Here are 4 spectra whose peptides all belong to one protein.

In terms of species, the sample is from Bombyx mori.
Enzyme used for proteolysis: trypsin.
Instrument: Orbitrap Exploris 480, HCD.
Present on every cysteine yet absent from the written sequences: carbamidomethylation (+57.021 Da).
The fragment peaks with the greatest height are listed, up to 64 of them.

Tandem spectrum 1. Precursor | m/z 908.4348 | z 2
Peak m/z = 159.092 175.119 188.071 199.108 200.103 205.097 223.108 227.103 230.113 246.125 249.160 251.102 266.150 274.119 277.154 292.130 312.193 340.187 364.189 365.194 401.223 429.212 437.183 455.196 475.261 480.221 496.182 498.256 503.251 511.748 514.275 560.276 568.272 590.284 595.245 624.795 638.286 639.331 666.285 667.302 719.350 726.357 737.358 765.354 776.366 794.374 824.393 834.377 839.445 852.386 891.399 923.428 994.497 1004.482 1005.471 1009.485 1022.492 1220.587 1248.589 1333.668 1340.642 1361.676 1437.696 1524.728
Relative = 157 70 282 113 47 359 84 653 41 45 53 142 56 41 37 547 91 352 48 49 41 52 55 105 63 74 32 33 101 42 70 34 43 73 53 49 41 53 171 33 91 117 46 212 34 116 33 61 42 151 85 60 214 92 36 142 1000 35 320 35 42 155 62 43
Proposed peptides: {"AVGHDGEVSGLPEIYSW": "99%"}
Fragment matches:
| m/z | ion |
|---|---|
| 159.092 | immonium W |
| 199.108 | int(PE-CO) |
| 205.097 | y1 |
| 223.108 | int(YS-CO) |
| 227.103 | int(PE) |
| 249.160 | int(IY-CO) |
| 251.102 | int(YS) |
| 274.119 | y2-H2O |
| 277.154 | int(IY) |
| 292.130 | y2 |
| 340.187 | int(LPE) |
| 364.189 | int(IYS) |
| 365.194 | b4 |
| 437.183 | y3-H2O |
| 455.196 | y3 |
| 480.221 | b5 |
| 503.251 | int(PEIY) |
| 511.748 | b11++ |
| 560.276 | b12++ |
| 568.272 | y4 |
| 590.284 | int(PEIYS) |
| 624.795 | b13++ |
| 638.286 | a7 |
| 666.285 | b7 |
| 737.358 | a8 |
| 765.354 | b8 |
| 776.366 | y6-H2O |
| 794.374 | y6 |
| 824.393 | a9 |
| 834.377 | b9-H2O |
| 852.386 | b9 |
| 891.399 | b10-H2O |
| 994.497 | a11 |
| 1004.482 | b11-H2O |
| 1022.492 | b11 |
| 1220.587 | a13 |
| 1248.589 | b13 |
| 1333.668 | a14 |
| 1361.676 | b14 |
| 1524.728 | b15 |

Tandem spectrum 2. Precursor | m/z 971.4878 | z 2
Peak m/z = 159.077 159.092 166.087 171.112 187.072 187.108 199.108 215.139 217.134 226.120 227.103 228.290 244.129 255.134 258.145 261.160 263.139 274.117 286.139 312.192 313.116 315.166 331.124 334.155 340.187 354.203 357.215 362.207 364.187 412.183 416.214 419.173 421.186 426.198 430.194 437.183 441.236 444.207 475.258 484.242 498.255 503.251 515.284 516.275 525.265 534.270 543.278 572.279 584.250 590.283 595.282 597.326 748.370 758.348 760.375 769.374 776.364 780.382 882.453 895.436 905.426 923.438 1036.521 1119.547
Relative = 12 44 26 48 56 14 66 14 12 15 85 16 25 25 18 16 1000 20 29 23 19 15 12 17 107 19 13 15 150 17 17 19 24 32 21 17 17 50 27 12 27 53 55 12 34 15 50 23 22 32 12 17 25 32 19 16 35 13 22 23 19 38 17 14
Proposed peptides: {"GEVSGLPEIYSWFITPF": "99%"}
Fragment matches:
| m/z | ion |
|---|---|
| 159.077 | a2 |
| 159.092 | immonium W |
| 166.087 | y1 |
| 171.112 | int(GL) |
| 187.072 | b2 |
| 187.108 | int(VS) |
| 199.108 | int(TP) |
| 215.139 | int(IT) |
| 226.120 | int(VSG-H2O) |
| 227.103 | int(PE) |
| 244.129 | int(VSG) |
| 258.145 | a3 |
| 261.160 | int(FI) |
| 263.139 | y2 |
| 274.117 | int(SW) |
| 286.139 | b3 |
| 312.192 | int(ITP) |
| 334.155 | int(WF) |
| 340.187 | int(LPE) |
| 357.215 | int(VSGL) |
| 362.207 | int(FIT) |
| 364.187 | y3 |
| 412.183 | b5-H2O |
| 419.173 | int(YSW-H2O) |
| 421.186 | int(SWF) |
| 430.194 | b5 |
| 437.183 | int(YSW) |
| 503.251 | int(PEIY) |
| 515.284 | a6 |
| 525.265 | b6-H2O |
| 534.270 | int(SWFI) |
| 543.278 | b6 |
| 584.250 | int(YSWF) |
| 590.283 | int(PEIYS) |
| 769.374 | b8 |
| 776.364 | int(PEIYSW) |
| 882.453 | b9 |

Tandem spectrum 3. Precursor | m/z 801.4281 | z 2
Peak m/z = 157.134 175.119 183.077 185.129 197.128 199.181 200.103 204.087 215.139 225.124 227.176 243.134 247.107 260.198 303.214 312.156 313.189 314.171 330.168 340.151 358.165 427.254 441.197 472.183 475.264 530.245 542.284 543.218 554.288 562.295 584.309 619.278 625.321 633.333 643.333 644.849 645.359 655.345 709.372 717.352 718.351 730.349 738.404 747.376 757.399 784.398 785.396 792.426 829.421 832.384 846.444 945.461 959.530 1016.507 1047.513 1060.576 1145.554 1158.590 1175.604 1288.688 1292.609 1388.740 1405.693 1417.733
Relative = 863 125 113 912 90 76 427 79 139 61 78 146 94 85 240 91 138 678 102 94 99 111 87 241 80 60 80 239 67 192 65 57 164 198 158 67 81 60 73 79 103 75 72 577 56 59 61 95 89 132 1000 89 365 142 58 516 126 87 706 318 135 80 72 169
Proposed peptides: {"ALELDTIVNASGDRK": "99%"}
Fragment matches:
| m/z | ion |
|---|---|
| 157.134 | a2 |
| 185.129 | b2 |
| 197.128 | int(TI-H2O) |
| 215.139 | int(TI) |
| 225.124 | int(LE-H2O) |
| 243.134 | int(LE) |
| 303.214 | y2 |
| 312.156 | int(LDT-H2O) |
| 314.171 | b3 |
| 330.168 | int(LDT) |
| 427.254 | b4 |
| 475.264 | y4 |
| 542.284 | b5 |
| 562.295 | y5 |
| 625.321 | b6-H2O |
| 633.333 | y6 |
| 643.333 | b6 |
| 644.849 | y12++ |
| 709.372 | y13++ |
| 730.349 | y7-NH3 |
| 738.404 | b7-H2O |
| 747.376 | y7 |
| 757.399 | y14-NH3++ |
| 792.426 | prec-H2O++ |
| 829.421 | y8-NH3 |
| 846.444 | y8 |
| 959.530 | y9 |
| 1060.576 | y10 |
| 1175.604 | y11 |
| 1288.688 | y12 |
| 1417.733 | y13 |

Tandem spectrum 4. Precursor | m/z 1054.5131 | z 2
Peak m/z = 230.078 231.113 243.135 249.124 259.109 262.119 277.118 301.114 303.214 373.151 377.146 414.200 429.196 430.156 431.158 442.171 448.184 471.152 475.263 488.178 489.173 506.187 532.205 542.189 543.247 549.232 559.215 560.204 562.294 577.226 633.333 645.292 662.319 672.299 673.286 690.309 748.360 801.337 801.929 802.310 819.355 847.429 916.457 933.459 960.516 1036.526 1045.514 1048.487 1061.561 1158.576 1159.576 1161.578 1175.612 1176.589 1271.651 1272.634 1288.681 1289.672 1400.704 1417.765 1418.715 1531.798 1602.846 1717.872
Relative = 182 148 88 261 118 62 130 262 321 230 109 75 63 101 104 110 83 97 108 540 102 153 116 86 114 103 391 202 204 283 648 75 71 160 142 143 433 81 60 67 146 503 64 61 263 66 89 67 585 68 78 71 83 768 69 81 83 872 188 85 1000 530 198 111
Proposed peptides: {"EFNDALELDTIVN[+0.9840]ASGDRK": "99%"}
Fragment matches:
| m/z | ion |
|---|---|
| 230.078 | int(ND) |
| 243.135 | int(LE) |
| 249.124 | a2 |
| 259.109 | b2-H2O |
| 262.119 | int(FN) |
| 277.118 | b2 |
| 301.114 | int(NDA) |
| 303.214 | y2 |
| 373.151 | b3-H2O |
| 377.146 | int(FND) |
| 414.200 | int(NDAL) |
| 429.196 | int(DALE) |
| 448.184 | int(FNDA) |
| 475.263 | y4 |
| 488.178 | b4-H2O |
| 506.187 | b4 |
| 549.232 | a5 |
| 559.215 | b5-H2O |
| 560.204 | b5-NH3 |
| 562.294 | y5 |
| 577.226 | b5 |
| 633.333 | y6 |
| 662.319 | a6 |
| 672.299 | b6-H2O |
| 673.286 | b6-NH3 |
| 690.309 | b6 |
| 748.360 | y7 |
| 801.337 | b7-H2O |
| 801.929 | y15++ |
| 819.355 | b7 |
| 847.429 | y8 |
| 916.457 | y17++ |
| 960.516 | y9 |
| 1045.514 | prec-H2O++ |
| 1061.561 | y10 |
| 1158.576 | y11-H2O |
| 1159.576 | y11-H2O 13C |
| 1176.589 | y11 |
| 1271.651 | y12-H2O |
| 1272.634 | y12-NH3 |
| 1289.672 | y12 |
| 1400.704 | y13-H2O |
| 1418.715 | y13 |
| 1531.798 | y14 |
| 1602.846 | y15 |
| 1717.872 | y16 |

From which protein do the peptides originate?
30K protein 7 (693043, H9B440).

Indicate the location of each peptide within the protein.
EFNDALELDTIVNASGDRK (224-242), ALELDTIVNASGDRK (228-242), AVGHDGEVSGLPEIYSW (243-259), GEVSGLPEIYSWFITPF (248-264).

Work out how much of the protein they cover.
Covered residues: 41/264 (16%).